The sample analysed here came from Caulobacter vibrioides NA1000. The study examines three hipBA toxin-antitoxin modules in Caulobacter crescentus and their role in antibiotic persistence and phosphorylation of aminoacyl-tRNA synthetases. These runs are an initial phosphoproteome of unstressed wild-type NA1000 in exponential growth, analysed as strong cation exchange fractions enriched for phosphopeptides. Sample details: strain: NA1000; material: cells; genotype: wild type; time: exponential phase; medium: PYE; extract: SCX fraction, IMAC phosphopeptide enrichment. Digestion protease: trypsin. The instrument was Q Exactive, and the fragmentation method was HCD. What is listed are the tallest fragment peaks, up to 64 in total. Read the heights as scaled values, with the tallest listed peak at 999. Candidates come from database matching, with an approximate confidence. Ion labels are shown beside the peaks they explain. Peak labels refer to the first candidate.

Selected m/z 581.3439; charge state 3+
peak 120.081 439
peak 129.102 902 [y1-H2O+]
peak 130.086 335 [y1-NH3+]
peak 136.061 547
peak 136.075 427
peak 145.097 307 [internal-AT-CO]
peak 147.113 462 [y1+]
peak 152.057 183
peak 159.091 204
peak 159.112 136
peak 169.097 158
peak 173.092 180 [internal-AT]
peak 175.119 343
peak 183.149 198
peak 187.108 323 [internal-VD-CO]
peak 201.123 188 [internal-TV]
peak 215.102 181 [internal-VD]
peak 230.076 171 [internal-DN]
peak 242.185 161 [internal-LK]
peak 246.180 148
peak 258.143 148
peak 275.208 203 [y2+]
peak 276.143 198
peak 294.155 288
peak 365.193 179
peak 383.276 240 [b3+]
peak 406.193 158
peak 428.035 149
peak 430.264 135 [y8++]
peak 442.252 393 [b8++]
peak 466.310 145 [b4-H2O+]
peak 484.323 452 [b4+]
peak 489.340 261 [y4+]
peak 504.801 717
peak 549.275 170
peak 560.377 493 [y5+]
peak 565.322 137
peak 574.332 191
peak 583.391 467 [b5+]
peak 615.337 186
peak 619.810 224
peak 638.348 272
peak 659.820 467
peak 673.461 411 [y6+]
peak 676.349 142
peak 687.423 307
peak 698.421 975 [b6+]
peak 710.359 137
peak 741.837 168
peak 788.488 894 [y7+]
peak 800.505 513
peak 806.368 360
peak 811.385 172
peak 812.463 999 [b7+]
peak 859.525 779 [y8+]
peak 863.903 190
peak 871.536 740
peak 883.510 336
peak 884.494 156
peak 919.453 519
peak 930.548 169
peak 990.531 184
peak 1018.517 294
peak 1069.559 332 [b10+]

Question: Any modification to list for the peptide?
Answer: No reportable modification.

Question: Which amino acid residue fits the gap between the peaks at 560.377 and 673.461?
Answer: For a gap of 113.084, the match is leucine or isoleucine (L/I), with residue mass 113.084.

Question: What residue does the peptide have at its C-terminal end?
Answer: The residue is lysine (K).

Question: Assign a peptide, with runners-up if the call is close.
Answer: RILTVDNAADLATLKK
Confidence: 99%